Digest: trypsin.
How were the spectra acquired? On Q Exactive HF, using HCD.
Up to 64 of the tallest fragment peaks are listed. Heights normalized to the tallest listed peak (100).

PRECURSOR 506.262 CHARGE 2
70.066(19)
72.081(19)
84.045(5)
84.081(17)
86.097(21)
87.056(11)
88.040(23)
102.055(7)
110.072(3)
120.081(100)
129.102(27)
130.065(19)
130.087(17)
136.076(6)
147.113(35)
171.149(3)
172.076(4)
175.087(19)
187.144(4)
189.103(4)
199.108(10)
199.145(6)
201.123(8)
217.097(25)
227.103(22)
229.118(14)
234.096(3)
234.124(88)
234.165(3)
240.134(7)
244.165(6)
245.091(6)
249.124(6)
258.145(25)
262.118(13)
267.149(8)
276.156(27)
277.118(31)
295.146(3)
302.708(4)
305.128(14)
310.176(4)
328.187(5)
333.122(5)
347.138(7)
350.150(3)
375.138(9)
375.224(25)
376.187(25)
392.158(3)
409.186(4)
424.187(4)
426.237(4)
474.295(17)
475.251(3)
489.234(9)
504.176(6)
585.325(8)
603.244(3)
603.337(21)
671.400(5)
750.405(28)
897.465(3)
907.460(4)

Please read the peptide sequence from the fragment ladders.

Precursor (2+) at m/z 506.262: neutral mass 1010.509 Da.

From the C-terminus, the y series, with water plus one proton (19.018) as its origin:
y1 147.113: +128.095 = K
y2 276.156: +129.043 = E
y3 375.224: +99.068 = V
y4 474.295: +99.071 = V
y5 603.337: +129.042 = E
y6 750.405: +147.068 = F
y7 897.465: +147.060 = F
Taking the last y ion from MH+ leaves 114.05 = N

Reading the b ions from the N-terminus, with a proton (1.007) as the start:
b2 262.118: +261.111 = a mass that would fit F + N
b3 409.186: +147.068 = F

For the matched peptide, NFFEVVEK, the calculated mass is 1010.507 Da.

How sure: very high
Explained peaks: 147.113 is y1; 276.156 is y2; 375.224 is y3; 474.295 is y4; 603.337 is y5; 750.405 is y6; 897.465 is y7; 262.118 is b2; 409.186 is b3; 129.102 is y1-H2O; 130.087 is y1-NH3; 258.145 is y2-H2O; 585.325 is y5-H2O; 245.091 is b2-NH3; 392.158 is b3-NH3; 87.056 is a1; 234.124 is a2; 171.149 is internal VV-CO; 199.145 is internal VV; 201.123 is internal EV-CO; 229.118 is internal EV; 249.124 is internal FE-CO; 267.149 is internal FF-CO; 277.118 is internal FE; 295.146 is internal FF; 310.176 is internal EVV-H2O; 328.187 is internal EVV; 376.187 is internal FEV; 424.187 is internal FFE; 72.081 is imm. V; 84.045 is imm. E-H2O; 84.081 is imm. K-NH3; 102.055 is imm. E; 120.081 is imm. F